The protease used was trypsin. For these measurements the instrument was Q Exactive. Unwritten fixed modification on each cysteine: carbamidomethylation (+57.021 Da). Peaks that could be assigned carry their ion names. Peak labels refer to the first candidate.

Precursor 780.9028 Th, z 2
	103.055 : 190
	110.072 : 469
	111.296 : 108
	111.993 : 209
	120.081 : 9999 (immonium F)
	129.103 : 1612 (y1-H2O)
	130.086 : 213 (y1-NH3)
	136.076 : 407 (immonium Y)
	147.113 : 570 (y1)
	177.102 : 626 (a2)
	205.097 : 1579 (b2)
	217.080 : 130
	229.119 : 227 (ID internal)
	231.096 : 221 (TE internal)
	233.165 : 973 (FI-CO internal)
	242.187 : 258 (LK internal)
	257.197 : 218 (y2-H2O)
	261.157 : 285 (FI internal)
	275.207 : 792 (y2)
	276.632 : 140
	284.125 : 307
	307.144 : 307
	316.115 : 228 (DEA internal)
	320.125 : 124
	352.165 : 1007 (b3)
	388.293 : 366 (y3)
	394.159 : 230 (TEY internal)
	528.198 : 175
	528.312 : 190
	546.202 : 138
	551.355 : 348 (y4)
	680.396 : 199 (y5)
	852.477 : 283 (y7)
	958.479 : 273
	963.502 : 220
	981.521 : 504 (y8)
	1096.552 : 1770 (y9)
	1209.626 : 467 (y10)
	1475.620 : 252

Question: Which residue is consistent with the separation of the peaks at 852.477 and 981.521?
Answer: For a gap of 129.044, the match is glutamate (E), with residue mass 129.043.

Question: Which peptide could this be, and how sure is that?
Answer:
#1 FGFIDEATEYLKK	99%

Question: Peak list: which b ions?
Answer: b2 and b3.

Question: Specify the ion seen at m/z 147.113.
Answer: m/z: 147.113 | Ion: y1 | Description: the last residue (K), charge 1+

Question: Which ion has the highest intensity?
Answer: Assignment for m/z 120.081: immonium F, i.e. the immonium ion of phenylalanine.